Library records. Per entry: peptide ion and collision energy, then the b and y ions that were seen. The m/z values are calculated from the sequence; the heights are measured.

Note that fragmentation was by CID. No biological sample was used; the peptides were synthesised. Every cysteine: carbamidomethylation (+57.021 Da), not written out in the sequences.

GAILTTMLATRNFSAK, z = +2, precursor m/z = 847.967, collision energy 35
1. (783.937, 1.00) = y14(2+)
2. (819.456, 0.75) = y15(2+)
3. (894.479, 0.75) = y8
4. (1007.563, 0.75) = y9
5. (727.395, 0.65) = y13(2+)
6. (823.442, 0.60) = y7
7. (670.853, 0.50) = y12(2+)
8. (1239.651, 0.50) = y11
9. (1340.699, 0.50) = y12
10. (1138.604, 0.40) = y10
11. (1129.640, 0.35) = b11
12. (1548.820, 0.35) = b15
13. (722.394, 0.30) = y6
14. (1390.751, 0.30) = b13
15. (774.914, 0.25) = b15(2+)
16. (801.454, 0.25) = b8
17. (1477.783, 0.25) = b14
18. (305.182, 0.20) = y3
19. (557.329, 0.20) = b6
20. (695.879, 0.20) = b13(2+)
21. (1243.683, 0.20) = b12
22. (566.293, 0.15) = y5
23. (872.491, 0.15) = b9
24. (1566.867, 0.15) = y14
25. (452.250, 0.10) = y4
26. (456.282, 0.10) = b5
27. (569.805, 0.10) = y10(2+)
28. (620.329, 0.10) = y11(2+)
29. (622.345, 0.10) = b12(2+)
30. (688.370, 0.10) = b7
31. (973.539, 0.10) = b10
32. (1453.783, 0.10) = y13
33. (447.743, 0.05) = y8(2+)
34. (739.395, 0.05) = b14(2+)

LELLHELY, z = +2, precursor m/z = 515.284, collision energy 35
1. (848.488, 1.00) = b7
2. (787.435, 0.65) = y6
3. (182.081, 0.38) = y1
4. (243.134, 0.33) = b2
5. (424.208, 0.23) = y3
6. (674.351, 0.14) = y5
7. (735.404, 0.12) = b6
8. (561.267, 0.11) = y4
9. (606.361, 0.10) = b5
10. (356.218, 0.09) = b3
11. (469.302, 0.06) = b4
12. (916.477, 0.05) = y7
13. (295.165, 0.04) = y2
14. (394.221, 0.03) = y6(2+)
15. (368.205, 0.02) = b6(2+)
16. (458.742, 0.02) = y7(2+)

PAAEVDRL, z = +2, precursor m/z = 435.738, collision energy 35
1. (702.378, 1.00) = y6
2. (169.097, 0.33) = b2
3. (502.298, 0.32) = y4
4. (773.415, 0.31) = y7
5. (631.341, 0.30) = y5
6. (369.177, 0.18) = b4
7. (403.230, 0.18) = y3
8. (370.190, 0.17) = b7(2+)
9. (240.134, 0.14) = b3
10. (288.203, 0.12) = y2
11. (468.245, 0.06) = b5
12. (583.272, 0.06) = b6
13. (351.693, 0.03) = y6(2+)

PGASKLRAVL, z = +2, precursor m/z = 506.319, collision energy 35
1. (441.246, 1.00) = b5
2. (458.309, 0.27) = y4
3. (393.763, 0.22) = y7(2+)
4. (571.393, 0.20) = y5
5. (786.520, 0.10) = y7
6. (429.282, 0.09) = y8(2+)
7. (391.238, 0.07) = b8(2+)
8. (699.488, 0.07) = y6
9. (226.119, 0.05) = b3
10. (313.151, 0.05) = b4
11. (914.578, 0.05) = y9
12. (857.557, 0.04) = y8
13. (155.081, 0.03) = b2
14. (355.719, 0.03) = b7(2+)
15. (880.536, 0.03) = b9
16. (554.330, 0.02) = b6
17. (710.431, 0.02) = b7
18. (781.468, 0.02) = b8
19. (350.247, 0.01) = y6(2+)

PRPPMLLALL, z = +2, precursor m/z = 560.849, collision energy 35
1. (495.302, 1.00) = b9(2+)
2. (438.760, 0.56) = b8(2+)
3. (876.512, 0.27) = b8
4. (805.475, 0.10) = b7
5. (867.537, 0.08) = y8
6. (245.186, 0.07) = y2
7. (403.241, 0.07) = b7(2+)
8. (429.307, 0.06) = y4
9. (542.391, 0.06) = y5
10. (254.161, 0.05) = b2
11. (692.391, 0.05) = b6
12. (989.596, 0.04) = b9
13. (316.223, 0.03) = y3
14. (346.699, 0.02) = b6(2+)
15. (579.307, 0.02) = b5

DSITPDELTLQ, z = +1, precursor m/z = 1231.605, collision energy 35
1. (1085.536, 1.00) = b10
2. (815.415, 0.58) = y7
3. (916.462, 0.40) = y8
4. (972.452, 0.34) = b9
5. (871.404, 0.27) = b8
6. (1029.546, 0.08) = y9
7. (758.320, 0.05) = b7
8. (1116.578, 0.04) = y10
9. (474.292, 0.03) = y4
10. (603.335, 0.03) = y5

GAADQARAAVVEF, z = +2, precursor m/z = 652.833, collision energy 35
1. (570.294, 1.00) = b12(2+)
2. (911.469, 0.64) = b10
3. (1010.538, 0.64) = b11
4. (505.773, 0.33) = b11(2+)
5. (812.401, 0.22) = b9
6. (624.323, 0.19) = y12(2+)
7. (394.197, 0.17) = y3
8. (456.238, 0.16) = b10(2+)
9. (635.340, 0.14) = y6
10. (295.129, 0.11) = y2
11. (493.266, 0.08) = y4
12. (670.327, 0.05) = b7
13. (564.303, 0.04) = y5
14. (741.364, 0.04) = b8
15. (588.804, 0.03) = y11(2+)
16. (791.441, 0.03) = y7
17. (862.478, 0.03) = y8
18. (406.704, 0.02) = b9(2+)
19. (443.188, 0.02) = b5
20. (514.226, 0.02) = b6
21. (553.285, 0.02) = y10(2+)
22. (990.537, 0.02) = y9
23. (1139.580, 0.02) = b12
24. (315.130, 0.01) = b4

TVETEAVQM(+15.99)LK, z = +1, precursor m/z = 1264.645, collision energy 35
1. (935.487, 1.00) = y8
2. (705.396, 0.93) = y6
3. (1005.456, 0.83) = b9
4. (535.291, 0.73) = y4
5. (634.359, 0.60) = y5
6. (1064.529, 0.59) = y9
7. (730.362, 0.56) = b7
8. (858.420, 0.44) = b8
9. (1118.540, 0.36) = b10
10. (631.293, 0.31) = b6
11. (407.232, 0.28) = y3
12. (834.439, 0.17) = y7
13. (560.256, 0.09) = b5
14. (1163.598, 0.07) = y10
15. (431.214, 0.03) = b4